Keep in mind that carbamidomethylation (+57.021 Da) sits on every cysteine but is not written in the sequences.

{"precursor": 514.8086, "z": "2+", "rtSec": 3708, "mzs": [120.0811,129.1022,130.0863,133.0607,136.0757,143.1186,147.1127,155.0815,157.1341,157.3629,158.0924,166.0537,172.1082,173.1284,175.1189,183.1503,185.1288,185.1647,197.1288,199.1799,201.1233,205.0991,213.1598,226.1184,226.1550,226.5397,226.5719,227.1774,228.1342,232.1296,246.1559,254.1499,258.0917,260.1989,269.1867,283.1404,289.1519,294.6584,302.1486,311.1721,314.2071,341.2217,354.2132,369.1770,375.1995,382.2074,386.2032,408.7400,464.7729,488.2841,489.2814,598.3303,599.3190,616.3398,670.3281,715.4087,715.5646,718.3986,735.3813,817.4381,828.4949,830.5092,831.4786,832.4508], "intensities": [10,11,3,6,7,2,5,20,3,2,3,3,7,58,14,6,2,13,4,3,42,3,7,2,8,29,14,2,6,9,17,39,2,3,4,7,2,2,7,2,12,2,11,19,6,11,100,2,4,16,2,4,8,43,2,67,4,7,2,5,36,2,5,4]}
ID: SLIVQLEAR
Probability correct: 99%
Modifications: none; Formula: C45H81N13O14; Precursor mass error: +0.1 ppm; Matched intensity: 47%; Bonds covered: 7 of 8; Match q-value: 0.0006; From protein: DUF342 domain-containing protein (CBS1_04200, A0ABX5QRJ1); Organism: Fervidobacterium changbaicum; Precursor neutral mass: 1027.603 Da
Marked peaks: 158.0924 y1-NH3, 173.1284 a2, 175.1189 y1, 185.1647 internal IV-CO, 199.1799 internal LI-CO, 201.1233 b2, 213.1598 internal IV, 227.1774 internal LI, 228.1342 internal VQ, 246.1559 y2, 314.2071 b3, 375.1995 y3, 488.2841 y4, 598.3303 y5-H2O, 599.3190 y5-NH3, 616.3398 y5, 715.4087 y6, 828.4949 y7

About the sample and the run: Species sampled: Fervidobacterium changbaicum. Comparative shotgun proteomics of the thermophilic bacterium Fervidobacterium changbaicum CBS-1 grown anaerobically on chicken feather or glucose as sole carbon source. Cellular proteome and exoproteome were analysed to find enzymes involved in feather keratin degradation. Sample conditions: strain: CBS-1; genome: CP026721. Digestion of the proteins employed trypsin. MS instrument: Orbitrap Exploris 480.